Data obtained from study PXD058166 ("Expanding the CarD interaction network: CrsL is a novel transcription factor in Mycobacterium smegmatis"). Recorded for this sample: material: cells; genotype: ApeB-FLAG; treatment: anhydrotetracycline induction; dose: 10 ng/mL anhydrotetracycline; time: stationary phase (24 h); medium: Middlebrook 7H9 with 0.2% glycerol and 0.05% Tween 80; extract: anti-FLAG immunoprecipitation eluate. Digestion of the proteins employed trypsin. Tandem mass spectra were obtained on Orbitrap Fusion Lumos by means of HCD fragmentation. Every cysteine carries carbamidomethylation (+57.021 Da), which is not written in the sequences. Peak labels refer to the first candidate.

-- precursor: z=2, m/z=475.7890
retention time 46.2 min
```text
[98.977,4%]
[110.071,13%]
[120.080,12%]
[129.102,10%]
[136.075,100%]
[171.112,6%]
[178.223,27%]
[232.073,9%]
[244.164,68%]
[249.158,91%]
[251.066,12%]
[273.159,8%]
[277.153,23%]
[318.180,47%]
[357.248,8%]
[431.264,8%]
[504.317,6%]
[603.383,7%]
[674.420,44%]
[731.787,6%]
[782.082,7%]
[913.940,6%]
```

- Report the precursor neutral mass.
  949.563 Da, obtained as 2 × (m/z − 1.00728).

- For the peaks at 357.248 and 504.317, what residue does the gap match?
  Peak-to-peak difference 147.069; matches phenylalanine (F), residue mass 147.068.

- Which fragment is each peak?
  m/z 244.164: y2 +PK
m/z 357.248: y3 +I
m/z 504.317: y4 +F
m/z 603.383: y5 +V
m/z 674.420: y6 +A
m/z 277.153: b2 +YL
m/z 129.102: y1-H2O
m/z 249.158: a2
m/z 171.112: int(AV)
m/z 318.180: int(AVF)
m/z 431.264: int(LAVF)
m/z 120.080: Imm-F
m/z 136.075: Imm-Y

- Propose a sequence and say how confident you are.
  YLAVFIPK
Confidence in the match: confident

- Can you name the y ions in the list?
  y2, y3, y4, y5 and y6.

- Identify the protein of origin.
  Monooxygenase (MSMEG_1980, A0QTV6), residues 344 to 351.